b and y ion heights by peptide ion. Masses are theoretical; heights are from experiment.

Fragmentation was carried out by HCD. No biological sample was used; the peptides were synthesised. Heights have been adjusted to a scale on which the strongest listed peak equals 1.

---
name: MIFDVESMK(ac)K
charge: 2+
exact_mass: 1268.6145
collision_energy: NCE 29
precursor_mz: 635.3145
productMz: [1025.497,245.132,878.429,664.333,535.291,763.402,317.218,507.227,1138.581,448.259,147.113,392.200,513.252,569.794]
intensity: [1.00,0.47,0.30,0.29,0.23,0.21,0.18,0.09,0.08,0.07,0.06,0.05,0.05,0.05]
label: ["y8","b2","y7","y5","y4","y6","y2","b4","y9","y3","y1","b3","y8^2+","y9^2+"]

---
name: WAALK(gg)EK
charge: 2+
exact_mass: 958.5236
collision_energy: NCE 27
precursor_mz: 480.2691
productMz: [702.414,773.452,258.124,631.377,518.293,329.161,276.155,147.113,684.383,442.245,813.425,351.711]
intensity: [1.00,0.58,0.36,0.24,0.18,0.14,0.06,0.04,0.03,0.02,0.02,0.01]
label: ["y5","y6","b2","y4","y3","b3","y2","y1","b5","b4","b6","y5^2+"]

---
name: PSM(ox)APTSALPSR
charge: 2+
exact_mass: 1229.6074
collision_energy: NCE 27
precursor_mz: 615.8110
productMz: [828.457,403.165,899.495,359.204,332.127,1046.530,1133.562,414.732,567.285,872.418,185.092,472.288,630.357,731.405,523.769,543.325,175.119,759.334,450.251]
intensity: [1.00,0.36,0.34,0.24,0.17,0.11,0.10,0.08,0.07,0.07,0.06,0.06,0.06,0.05,0.04,0.04,0.03,0.03,0.01]
label: ["y8","b4","y9","y3","b3","y10","y11","y8^2+","y11^2+","b9","b2","y4","y6","y7","y10^2+","y5","y1","b8","y9^2+"]

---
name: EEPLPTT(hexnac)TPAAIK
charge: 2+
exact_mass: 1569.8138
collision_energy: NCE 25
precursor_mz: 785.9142
productMz: [1102.599,656.872,469.229,356.145,259.092,551.803,499.324,1312.736,600.372,147.113]
intensity: [1.00,0.46,0.31,0.30,0.26,0.21,0.12,0.10,0.05,0.03]
label: ["y9","y11^2+","b4","b3","b2","y9^2+","y5","y11","y6","y1"]

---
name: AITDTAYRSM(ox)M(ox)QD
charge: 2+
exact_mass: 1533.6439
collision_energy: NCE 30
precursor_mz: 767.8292
productMz: [185.128,1033.408,962.371,1350.530,799.307,1134.455,892.452,286.176,1249.482,409.139,556.174,502.251,401.203,262.103]
intensity: [1.00,0.67,0.59,0.49,0.38,0.36,0.34,0.30,0.24,0.23,0.19,0.18,0.15,0.14]
label: ["b2","y8","y7","y11","y6","y9","b8","b3","y10","y3","y4","b5","b4","y2"]

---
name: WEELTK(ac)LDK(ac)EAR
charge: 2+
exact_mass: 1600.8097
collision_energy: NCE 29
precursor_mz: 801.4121
productMz: [1044.568,773.415,943.521,660.331,1286.695,1157.652,316.129,445.172,545.304,1415.738,375.199,246.156,175.119,522.788,558.256,472.264,579.330,829.409,643.851,659.304,942.493]
intensity: [1.00,0.72,0.66,0.61,0.57,0.51,0.45,0.44,0.29,0.18,0.14,0.12,0.11,0.09,0.08,0.04,0.04,0.04,0.03,0.03,0.01]
label: ["y8","y6","y7","y5","y10","y9","b2","b3","y4","y11","y3","y2","y1","y8^2+","b4","y7^2+","y9^2+","b6","y10^2+","b5","b7"]

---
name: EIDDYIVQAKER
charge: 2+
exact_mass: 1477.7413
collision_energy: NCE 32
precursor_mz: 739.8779
productMz: [730.421,843.505,631.352,1236.622,503.294,1006.568,1121.595,618.815,636.251,175.119,473.188,432.257,243.134,304.162,503.788,561.301,365.714,422.256,675.357,749.335,358.161]
intensity: [1.00,0.58,0.53,0.46,0.25,0.24,0.17,0.14,0.14,0.13,0.13,0.12,0.11,0.09,0.09,0.08,0.04,0.04,0.04,0.04,0.03]
label: ["y6","y7","y5","y10","y4","y8","y9","y10^2+","b5","y1","b4","y3","b2","y2","y8^2+","y9^2+","y6^2+","y7^2+","y11^2+","b6","b3"]

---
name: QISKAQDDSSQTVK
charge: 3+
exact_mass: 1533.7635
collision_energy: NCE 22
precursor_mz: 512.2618
productMz: [647.318,649.352,562.320,879.405,603.802,764.378,539.754,147.113,475.287,528.314,703.860,242.150,325.179,347.229,504.236,382.693]
intensity: [1.00,0.30,0.25,0.15,0.12,0.12,0.10,0.08,0.08,0.08,0.08,0.05,0.05,0.05,0.05,0.02]
label: ["y12^2+","y6","y5","y8","y11^2+","y7","y10^2+","y1","y4","b5","y13^2+","b2","y6^2+","y3","y9^2+","y7^2+"]

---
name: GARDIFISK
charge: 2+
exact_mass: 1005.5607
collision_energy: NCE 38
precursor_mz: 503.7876
productMz: [660.346,147.113,234.145,513.278,400.194,773.430,860.462,285.167,347.229,129.066,494.297]
intensity: [1.00,0.43,0.39,0.31,0.23,0.20,0.07,0.06,0.04,0.03,0.02]
label: ["b6","y1","y2","b5","b4","b7","b8","b3","y3","b2","y4"]

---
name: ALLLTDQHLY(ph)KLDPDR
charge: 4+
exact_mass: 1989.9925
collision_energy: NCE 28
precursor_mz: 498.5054
productMz: [790.859,387.199,565.270,185.128,527.575,602.964,847.401,618.792,740.335,175.119,550.263,502.226,298.213,615.310,682.822,986.434,493.892]
intensity: [1.00,0.73,0.46,0.41,0.38,0.24,0.21,0.16,0.16,0.13,0.11,0.06,0.05,0.05,0.05,0.05,0.03]
label: ["y12^2+","y3","y13^3+","b2","y12^3+","y14^3+","y13^2+","y9^2+","y11^2+","y1","y8^2+","y4","b3","y5","y10^2+","y7","y11^3+"]